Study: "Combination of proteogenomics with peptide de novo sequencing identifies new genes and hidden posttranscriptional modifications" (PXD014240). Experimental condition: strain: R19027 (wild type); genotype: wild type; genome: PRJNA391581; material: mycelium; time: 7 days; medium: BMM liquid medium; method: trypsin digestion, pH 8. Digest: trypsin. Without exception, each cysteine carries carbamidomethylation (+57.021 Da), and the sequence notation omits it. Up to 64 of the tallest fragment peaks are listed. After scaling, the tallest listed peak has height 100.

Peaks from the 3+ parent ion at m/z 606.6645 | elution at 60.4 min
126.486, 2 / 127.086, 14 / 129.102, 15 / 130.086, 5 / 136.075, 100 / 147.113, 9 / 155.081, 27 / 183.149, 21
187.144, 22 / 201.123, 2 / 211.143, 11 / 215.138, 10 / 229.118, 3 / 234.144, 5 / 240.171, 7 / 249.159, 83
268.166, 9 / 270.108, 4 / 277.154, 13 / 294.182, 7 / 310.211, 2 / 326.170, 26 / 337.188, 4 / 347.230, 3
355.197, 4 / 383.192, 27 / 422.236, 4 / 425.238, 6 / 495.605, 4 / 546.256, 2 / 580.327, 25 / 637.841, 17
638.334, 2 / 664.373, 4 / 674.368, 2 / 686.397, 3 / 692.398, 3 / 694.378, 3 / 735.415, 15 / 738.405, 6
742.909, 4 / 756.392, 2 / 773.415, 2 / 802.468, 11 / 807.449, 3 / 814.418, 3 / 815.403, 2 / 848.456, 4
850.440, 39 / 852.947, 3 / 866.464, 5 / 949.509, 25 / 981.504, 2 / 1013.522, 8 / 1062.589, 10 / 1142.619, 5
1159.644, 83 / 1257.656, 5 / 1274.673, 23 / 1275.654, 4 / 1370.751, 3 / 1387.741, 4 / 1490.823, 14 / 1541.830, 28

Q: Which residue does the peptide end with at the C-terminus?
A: Lysine, written K.

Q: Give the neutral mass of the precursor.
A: With 1.00728 as the proton mass, (m/z − 1.00728) × 3 = 1816.972 Da.

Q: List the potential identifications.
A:
#1 LYGPIDPLVDANKQFK [99%]

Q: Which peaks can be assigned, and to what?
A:
127.086,int. GP-CO
129.102,y1-H2O
130.086,y1-NH3
136.075,immonium Y
147.113,y1
155.081,int. GP
183.149,int. PI-CO
201.123,int. ID-CO
211.143,int. PI
229.118,int. ID
249.159,a2
268.166,int. GPI
277.154,b2
294.182,y2
310.211,int. PLV
326.170,int. PID
383.192,int. GPID
422.236,y3
425.238,int. DPLV
495.605,y13^3
580.327,y10^2
637.841,y11^2
664.373,y5
694.378,y12^2
735.415,y6
742.909,y13^2
756.392,b7
850.440,y7
852.947,y15^2
949.509,y8
1062.589,y9
1142.619,y10-NH3
1159.644,y10
1257.656,y11-NH3
1274.673,y11
1541.830,y14